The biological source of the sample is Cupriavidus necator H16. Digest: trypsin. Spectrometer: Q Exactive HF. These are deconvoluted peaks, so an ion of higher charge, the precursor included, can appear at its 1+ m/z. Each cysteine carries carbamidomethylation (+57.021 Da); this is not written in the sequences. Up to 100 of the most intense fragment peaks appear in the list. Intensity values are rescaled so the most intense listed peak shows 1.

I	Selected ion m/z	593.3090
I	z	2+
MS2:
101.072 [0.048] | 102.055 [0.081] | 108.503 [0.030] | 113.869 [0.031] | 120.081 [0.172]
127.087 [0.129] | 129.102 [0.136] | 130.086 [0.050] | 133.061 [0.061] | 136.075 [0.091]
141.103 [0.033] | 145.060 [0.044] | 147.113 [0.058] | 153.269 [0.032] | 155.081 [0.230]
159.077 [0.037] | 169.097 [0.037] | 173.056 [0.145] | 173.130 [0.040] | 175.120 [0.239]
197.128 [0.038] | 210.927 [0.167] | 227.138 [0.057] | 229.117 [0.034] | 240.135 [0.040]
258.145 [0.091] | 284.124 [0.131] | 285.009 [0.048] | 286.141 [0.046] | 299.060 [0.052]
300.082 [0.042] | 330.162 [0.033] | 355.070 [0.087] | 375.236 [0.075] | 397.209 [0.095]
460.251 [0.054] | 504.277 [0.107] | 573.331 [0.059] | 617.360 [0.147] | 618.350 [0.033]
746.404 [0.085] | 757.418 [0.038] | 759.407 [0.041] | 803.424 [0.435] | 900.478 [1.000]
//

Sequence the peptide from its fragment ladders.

Precursor: m/z 593.3090; charge: 2+; neutral mass: 1184.603 Da.

y ions read from the C-terminal end; the starting point is water plus a proton (19.018):
y1 175.120: +156.102 = R
y3 375.236: +200.116 = a gap that fits L/I + S, or T + V (order open)
y4 504.277: +129.041 = E
y5 617.360: +113.083 = L/I
y6 746.404: +129.044 = E
y7 803.424: +57.020 = G
y8 900.478: +97.054 = P
From the final y ion to the whole peptide (MH+): 285.13 = a gap that fits E + R, or V + W (order open)

From the N-terminus, the b series, with one proton (1.007) as its origin:
b2 173.056: +172.049 = a gap that fits D + G (order open)
b3 286.141: +113.085 = L/I

That gives <gap 172.049>LPGELE<gap 200.116>R; these steps do not settle the rest. I and L are not distinguished.

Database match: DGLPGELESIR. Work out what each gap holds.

Gap 172.049 -> DG (172.048)
Gap 200.116 -> SI (200.116)
Calculated mass 1184.604 Da; observed 1184.603 Da.

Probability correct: 99%
Fragment assignments: 175.120 y1, 375.236 y3, 504.277 y4, 617.360 y5, 746.404 y6, 803.424 y7, 900.478 y8, 173.056 b2, 286.141 b3, 145.060 a2, 258.145 a3, 127.087 internal PG-CO, 155.081 internal PG, 284.124 internal PGE, 397.209 internal LPGE, 102.055 immonium E